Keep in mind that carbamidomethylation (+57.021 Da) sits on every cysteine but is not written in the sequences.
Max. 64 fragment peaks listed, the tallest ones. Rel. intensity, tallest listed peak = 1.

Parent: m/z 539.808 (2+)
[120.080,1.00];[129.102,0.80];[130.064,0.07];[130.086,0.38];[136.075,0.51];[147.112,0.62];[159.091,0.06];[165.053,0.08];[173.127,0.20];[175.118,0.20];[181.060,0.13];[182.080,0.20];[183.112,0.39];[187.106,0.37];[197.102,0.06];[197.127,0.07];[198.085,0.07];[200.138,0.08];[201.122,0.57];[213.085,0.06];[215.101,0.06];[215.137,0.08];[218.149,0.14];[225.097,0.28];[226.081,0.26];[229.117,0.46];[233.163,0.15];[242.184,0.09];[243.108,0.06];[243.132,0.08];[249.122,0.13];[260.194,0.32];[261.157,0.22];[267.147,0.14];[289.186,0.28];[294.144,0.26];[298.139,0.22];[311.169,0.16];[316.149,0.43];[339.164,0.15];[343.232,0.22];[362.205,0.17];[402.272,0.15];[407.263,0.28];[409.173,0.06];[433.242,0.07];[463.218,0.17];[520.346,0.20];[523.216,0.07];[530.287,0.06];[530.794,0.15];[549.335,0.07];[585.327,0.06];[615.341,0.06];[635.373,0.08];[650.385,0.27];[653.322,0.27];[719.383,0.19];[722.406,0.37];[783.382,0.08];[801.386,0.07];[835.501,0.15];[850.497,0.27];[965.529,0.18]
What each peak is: y1 147.112, y2 218.149, y3 289.186, y4 402.272, y5 549.335, y6 650.385, y8 850.497, y9 965.529, b2 229.117, b3 316.149, b5 530.287, y1-H2O 129.102, y1-NH3 130.086, y2-H2O 200.138, b3-H2O 298.139, a2 201.122, p-H2O(2+) 530.794, LTF internal 362.205, TFLA internal 433.242, imm(F) 120.080
Proposed sequence: LDSLTFLAAK
Assignment confidence: near certain
Not ruled out: n/a
Mods: none; Theoretical neutral mass: 1077.6070 Da; Explained intensity: 47%; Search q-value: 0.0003; Source protein: Nebulin-related-anchoring protein (NRAP, Q86VF7); Protein's organism: Homo sapiens; Measured neutral mass: 1077.601 Da

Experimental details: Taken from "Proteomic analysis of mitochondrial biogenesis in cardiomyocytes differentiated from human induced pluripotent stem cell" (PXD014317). Organisms in this study: Homo sapiens and Mus musculus. Recorded for this sample: material: iPSC-derived cardiomyocytes; time: day 115 of differentiation; extract: mitochondria-enriched protein extract. Proteolysis: trypsin. Mass spectrometer used: Q Exactive.